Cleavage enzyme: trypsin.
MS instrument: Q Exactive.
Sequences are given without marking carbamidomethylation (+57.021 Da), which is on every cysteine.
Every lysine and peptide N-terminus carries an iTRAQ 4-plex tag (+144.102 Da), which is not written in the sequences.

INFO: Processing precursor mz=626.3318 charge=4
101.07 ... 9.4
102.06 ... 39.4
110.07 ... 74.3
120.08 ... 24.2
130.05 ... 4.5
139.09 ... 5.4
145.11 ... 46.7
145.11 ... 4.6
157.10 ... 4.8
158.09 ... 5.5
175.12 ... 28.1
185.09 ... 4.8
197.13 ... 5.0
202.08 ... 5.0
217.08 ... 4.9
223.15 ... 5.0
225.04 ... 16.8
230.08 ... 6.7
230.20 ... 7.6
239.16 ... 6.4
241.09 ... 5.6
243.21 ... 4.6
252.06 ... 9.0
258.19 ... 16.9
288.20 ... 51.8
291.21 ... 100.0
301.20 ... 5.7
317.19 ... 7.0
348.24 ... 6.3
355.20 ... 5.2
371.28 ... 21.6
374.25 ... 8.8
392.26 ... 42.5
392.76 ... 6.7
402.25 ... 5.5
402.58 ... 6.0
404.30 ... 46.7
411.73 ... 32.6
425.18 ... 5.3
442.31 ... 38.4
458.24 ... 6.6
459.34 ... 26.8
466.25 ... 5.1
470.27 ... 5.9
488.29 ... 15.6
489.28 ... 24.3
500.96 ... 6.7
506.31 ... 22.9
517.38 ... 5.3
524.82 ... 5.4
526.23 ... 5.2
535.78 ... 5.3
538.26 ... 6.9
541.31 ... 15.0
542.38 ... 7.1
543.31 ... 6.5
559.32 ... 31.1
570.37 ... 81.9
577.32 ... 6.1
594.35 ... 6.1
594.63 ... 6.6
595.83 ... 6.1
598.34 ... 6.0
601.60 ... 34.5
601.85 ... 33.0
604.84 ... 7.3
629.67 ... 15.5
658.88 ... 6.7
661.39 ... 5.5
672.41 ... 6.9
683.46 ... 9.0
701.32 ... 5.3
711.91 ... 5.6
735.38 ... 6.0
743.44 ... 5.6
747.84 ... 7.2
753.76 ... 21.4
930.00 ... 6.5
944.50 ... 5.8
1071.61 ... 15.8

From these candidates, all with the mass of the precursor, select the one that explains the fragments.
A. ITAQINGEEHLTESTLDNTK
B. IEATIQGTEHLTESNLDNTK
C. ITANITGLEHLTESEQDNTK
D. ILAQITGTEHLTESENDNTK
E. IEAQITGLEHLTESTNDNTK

D = ILAQITGTEHLTESENDNTK.

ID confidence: 99%
Labelled peaks:
y(1) 291.21
b(4) 570.37
imm H 110.07
whole tag 145.11
y(2) 392.26
imm E 102.06
b(3) 442.31
y(3)-NH3 489.28
y(3) 506.31
b(2) 371.28
b(1) 258.19
b(9) 1071.61
y(3)-H2O 488.29
imm Q 101.07
b(5) 683.46
y(2)-H2O 374.25
a(1) 230.20
b(10)^2 604.84
a(4) 542.38
ND internal 230.08
b(10)-H2O^2 595.83
y(5) 735.38
b(12)^2 711.91
b(11)^2 661.39
GTEH internal 425.18
ND-CO internal 202.08
ES internal 217.08